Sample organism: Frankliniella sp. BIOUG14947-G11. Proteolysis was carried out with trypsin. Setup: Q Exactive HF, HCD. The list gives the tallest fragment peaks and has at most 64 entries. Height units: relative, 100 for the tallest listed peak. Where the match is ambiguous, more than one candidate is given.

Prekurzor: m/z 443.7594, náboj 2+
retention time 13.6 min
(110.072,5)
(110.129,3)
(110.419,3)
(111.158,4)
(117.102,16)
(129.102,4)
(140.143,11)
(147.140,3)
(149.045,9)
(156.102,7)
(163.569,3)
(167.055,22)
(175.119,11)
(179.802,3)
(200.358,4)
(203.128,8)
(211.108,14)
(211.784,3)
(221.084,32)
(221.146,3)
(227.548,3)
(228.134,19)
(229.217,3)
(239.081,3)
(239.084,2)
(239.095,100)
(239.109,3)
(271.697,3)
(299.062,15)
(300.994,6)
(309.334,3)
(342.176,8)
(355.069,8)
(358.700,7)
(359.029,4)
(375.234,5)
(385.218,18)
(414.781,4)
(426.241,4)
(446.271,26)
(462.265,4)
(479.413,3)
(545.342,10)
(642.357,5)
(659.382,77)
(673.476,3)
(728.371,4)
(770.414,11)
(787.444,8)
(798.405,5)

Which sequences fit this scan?
VQNVAK[Lactyl]R
Est. probability: 90%
Lower-ranked matches: nothing close

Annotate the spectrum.
175.119 is y(1) | 375.234 is y(2) | 446.271 is y(3) | 545.342 is y(4) | 659.382 is y(5) | 787.444 is y(6) | 228.134 is b(2) | 342.176 is b(3) | 642.357 is y(5)-NH3 | 770.414 is y(6)-NH3 | 211.108 is b(2)-NH3

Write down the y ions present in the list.
y1, y2, y3, y4, y5 and y6.

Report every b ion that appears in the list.
b2 and b3.

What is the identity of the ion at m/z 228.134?
The ion at m/z 228.134 is b(2), corresponding to the first 2 residues (VQ), charge 1+.

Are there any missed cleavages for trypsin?
Count: 0.